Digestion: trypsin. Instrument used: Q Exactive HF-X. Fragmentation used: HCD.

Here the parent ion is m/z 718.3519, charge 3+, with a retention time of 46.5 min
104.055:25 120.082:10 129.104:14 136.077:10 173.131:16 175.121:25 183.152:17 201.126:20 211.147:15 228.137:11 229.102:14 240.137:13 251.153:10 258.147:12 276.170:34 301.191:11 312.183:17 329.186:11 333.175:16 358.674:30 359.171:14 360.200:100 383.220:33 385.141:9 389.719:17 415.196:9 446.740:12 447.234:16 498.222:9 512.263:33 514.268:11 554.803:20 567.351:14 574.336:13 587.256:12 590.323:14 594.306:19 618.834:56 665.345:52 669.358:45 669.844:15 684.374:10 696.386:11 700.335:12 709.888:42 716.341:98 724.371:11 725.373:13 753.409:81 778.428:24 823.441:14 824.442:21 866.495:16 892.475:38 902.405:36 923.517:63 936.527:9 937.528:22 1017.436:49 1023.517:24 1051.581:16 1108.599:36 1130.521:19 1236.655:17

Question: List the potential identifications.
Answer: HISAGQALNMLDGEPNNDTR, 0.99

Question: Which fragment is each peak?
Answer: 175.121 (y1), 276.170 (y2), 716.341 (y6), 358.674 (y6(2+)), 902.405 (y8), 1017.436 (y9), 1130.521 (y10), 251.153 (b2), 594.306 (b6), 665.345 (b7), 333.175 (b7(2+)), 778.428 (b8), 389.719 (b8(2+)), 892.475 (b9), 446.740 (b9(2+)), 1023.517 (b10), 512.263 (b10(2+)), 329.186 (internal-ISAG), 104.055 (M immonium)